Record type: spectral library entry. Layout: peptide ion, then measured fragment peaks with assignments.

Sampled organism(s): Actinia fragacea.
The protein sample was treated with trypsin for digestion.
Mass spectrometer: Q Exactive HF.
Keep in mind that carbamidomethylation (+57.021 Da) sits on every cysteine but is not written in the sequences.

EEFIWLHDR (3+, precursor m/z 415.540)
(102.055, 958) (a1)|(110.071, 905) (immonium H)|(112.087, 347) (immonium R-NH3)|(116.070, 640)|(120.081, 9999) (immonium F)
(129.102, 872)|(130.064, 545)|(130.086, 438)|(131.081, 435)|(133.085, 672)
(136.075, 680)|(141.102, 1459)|(143.117, 963)|(147.112, 671)|(159.091, 2331) (immonium W)
(167.081, 485)|(169.096, 3659)|(169.133, 451)|(171.112, 1420)|(173.128, 552)
(175.118, 1721) (y1)|(183.149, 442)|(187.107, 402)|(191.117, 728)|(195.076, 975)
(197.128, 641)|(199.180, 509)|(201.122, 759)|(211.143, 339)|(213.086, 539)
(214.105, 842) (y3²⁺)|(215.138, 382)|(217.133, 807)|(219.148, 395)|(229.118, 359)
(229.132, 1031)|(231.097, 476) (a2)|(231.112, 318)|(233.164, 1932)|(240.170, 386)
(241.081, 480) (b2-H2O)|(244.164, 341)|(245.127, 1810)|(249.123, 457)|(255.147, 424)
(268.164, 2859)|(272.174, 1360)|(284.170, 326)|(300.169, 6435)|(300.189, 350)
(316.164, 2763)|(327.169, 684)|(344.975, 892)|(355.173, 1950) (y5-NH3²⁺)|(363.686, 1334) (y5²⁺)
(387.237, 800)|(420.228, 535) (y6²⁺)|(427.203, 2815) (y3)|(540.286, 2910) (y4)|(611.325, 624)
(615.309, 370)|(647.345, 315)|(726.363, 3134) (y5)|(734.326, 392)
Estimated probability: 0.98

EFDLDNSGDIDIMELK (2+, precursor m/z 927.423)
(102.775, 1389)|(104.116, 1589)|(111.864, 1445)|(120.080, 4936) (immonium F)|(122.703, 1493)
(129.593, 1474)|(147.112, 1795) (y1)|(157.739, 1490)|(201.122, 3066)|(229.154, 9999)
(231.112, 3759)|(249.122, 5073) (a2)|(259.107, 4101) (b2-H2O)|(260.195, 3916) (y2)|(277.117, 2209) (b2)
(282.125, 1532)|(344.143, 2917) (int. DLD)|(374.133, 7651) (b3-H2O)|(385.277, 1527)|(389.237, 2649) (y3)
(392.142, 3669) (b3)|(520.277, 8398) (y4)|(564.299, 2313)|(602.237, 1813) (b5-H2O)|(608.214, 2162)
(631.310, 2475)|(633.357, 4199) (y5)|(741.457, 1750)|(748.387, 3073) (y6)|(861.474, 1832) (y7)
(976.492, 2004) (y8)|(1008.500, 1626)|(1033.514, 6435) (y9)|(1076.164, 1982)|(1120.550, 3903) (y10)
(1217.552, 2595) (y11-NH3)|(1234.589, 3288) (y11)|(1349.612, 5463) (y12)|(1488.598, 1516)|(1588.058, 1612)
(1704.542, 1660)
Estimated probability: 0.99

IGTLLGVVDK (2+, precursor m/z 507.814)
(102.055, 2754)|(104.053, 4304)|(110.071, 2676)|(113.071, 1080)|(120.081, 9999)
(129.102, 3769) (y1-H2O)|(130.086, 2445) (y1-NH3)|(136.075, 1789)|(141.065, 2214)|(143.117, 1958) (a2)
(147.112, 5019) (y1)|(157.097, 1875)|(158.092, 4465)|(159.076, 1363)|(159.090, 1000)
(169.060, 1273)|(169.133, 1143)|(171.112, 3713) (b2)|(173.128, 1556)|(175.118, 1645)
(185.055, 1209)|(185.164, 2162)|(186.087, 2524)|(187.143, 2636)|(197.128, 1722)
(201.086, 1282)|(201.123, 1476)|(203.065, 1229)|(205.100, 984)|(215.138, 3974)
(226.154, 1221)|(231.060, 1595)|(232.139, 1169)|(235.107, 1158)|(243.133, 2588)
(254.149, 2971) (b3-H2O)|(262.139, 3515) (y2)|(263.102, 1053)|(270.180, 980) (int. LGV)|(272.159, 2881) (b3)
(315.128, 994)|(339.238, 1843)|(345.223, 1240)|(361.207, 3413) (y3)|(367.232, 1438) (b4-H2O)
(385.243, 1377) (b4)|(442.264, 2793) (y4-H2O)|(505.252, 3493)|(517.296, 7778) (y5)|(523.322, 1056)
(630.379, 8173) (y6)|(632.357, 1096)|(652.320, 4333)|(740.331, 1066)|(743.462, 2929) (y7)
(760.397, 1261)|(761.399, 1759)|(783.359, 1137)|(844.512, 1926) (y8)|(883.521, 2185) (y9-H2O)
(892.437, 1362)|(901.531, 6772) (y9)|(992.481, 1294)|(993.488, 2990)
Estimated probability: 0.99

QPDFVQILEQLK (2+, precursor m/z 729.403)
(101.071, 1092) (a1)|(102.055, 344) (immonium E)|(120.080, 2367) (immonium F)|(129.102, 1284) (y1-H2O)|(130.086, 1131) (y1-NH3)
(136.075, 449)|(147.076, 471)|(147.112, 2002) (y1)|(159.091, 364)|(173.128, 828)
(181.096, 565)|(201.122, 1211)|(208.107, 1117) (b2-H2O)|(209.091, 1958) (b2-NH3)|(219.148, 351)
(226.118, 358) (b2)|(228.133, 511) (int. VQ)|(235.107, 2228) (int. DF-CO)|(242.148, 539) (int. QI)|(243.133, 651) (int. LE)
(244.165, 403)|(258.107, 411) (int. EQ)|(260.196, 1634) (y2)|(263.101, 747) (int. DF)|(314.206, 662)
(324.117, 3711) (b3-NH3)|(341.217, 406) (int. VQI)|(360.154, 383) (int. PDF)|(370.243, 648) (y3-H2O)|(371.192, 956) (int. LEQ)
(371.226, 1132) (y3-NH3)|(388.253, 1111) (y3)|(405.710, 588)|(443.190, 5829)|(467.247, 375)
(471.185, 2636) (b4-NH3)|(484.274, 920) (int. QILE)|(499.285, 511) (y4-H2O)|(517.296, 2031) (y4)|(524.247, 414)
(542.258, 1894)|(569.268, 423) (b5-H2O)|(570.252, 1918) (b5-NH3)|(616.186, 395)|(630.378, 3281) (y5)
(697.327, 1068) (b6-H2O)|(698.317, 552) (b6-NH3)|(711.390, 413)|(711.878, 550)|(720.394, 9999) (p-H2O²⁺)
(743.462, 2929) (y6)|(810.411, 1645) (b7-H2O)|(811.402, 882)|(853.510, 809) (y7-H2O)|(854.494, 2981) (y7-NH3)
(871.520, 4113) (y7)|(923.494, 1365) (b8-H2O)|(935.550, 377)|(970.587, 2510) (y8)|(1031.553, 718)
(1052.533, 1820) (b9-H2O)|(1180.594, 1882) (b10-H2O)|(1232.683, 1077) (y10)|(1293.678, 655) (b11-H2O)
Estimated probability: 0.99

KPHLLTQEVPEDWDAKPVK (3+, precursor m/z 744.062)
(101.071, 1741) (immonium Q)|(102.055, 1301) (immonium E)|(110.071, 1464) (immonium H)|(120.080, 981)|(129.102, 8595) (y1-H2O)
(133.060, 1990)|(136.075, 998)|(147.112, 2045) (y1)|(169.097, 1558)|(175.118, 1779)
(197.128, 1137)|(199.107, 1523)|(215.138, 1663)|(226.154, 2476) (b2)|(227.065, 1271)
(227.102, 1404)|(229.117, 1121)|(230.112, 1285)|(242.185, 2880)|(244.092, 6697)
(244.164, 1086)|(256.164, 1641)|(268.165, 968)|(286.175, 1000)|(288.201, 4168)
(339.200, 1027)|(341.217, 1776)|(341.253, 3123)|(342.128, 1953) (int. PED)|(343.233, 1631) (y3)
(357.175, 1523) (int. QEV)|(377.181, 979)|(440.212, 1125)|(467.210, 1162)|(474.267, 4352) (b8²⁺)
(478.226, 1205)|(523.801, 1759) (b9²⁺)|(542.364, 2006) (y5)|(573.761, 1405)|(592.797, 6475) (y10²⁺)
(622.330, 1599)|(643.231, 1312) (int. PEDWD)|(657.388, 985) (y6)|(722.378, 1241)|(735.378, 1893)
(748.416, 981)|(818.483, 1108) (b7)|(842.366, 2798)|(843.465, 1162) (y7)|(947.527, 6271) (b8)
(958.497, 2069) (y8)|(975.466, 1626)|(1029.370, 1219)|(1046.591, 3500) (b9)|(1077.568, 1482)
(1087.532, 1299) (y9)|(1088.546, 1373)|(1130.415, 3824)|(1146.516, 6005)|(1184.589, 9999) (y10)
(1200.563, 1769)|(1219.646, 1345)|(1288.631, 1653)|(1359.671, 1549)
Estimated probability: 0.90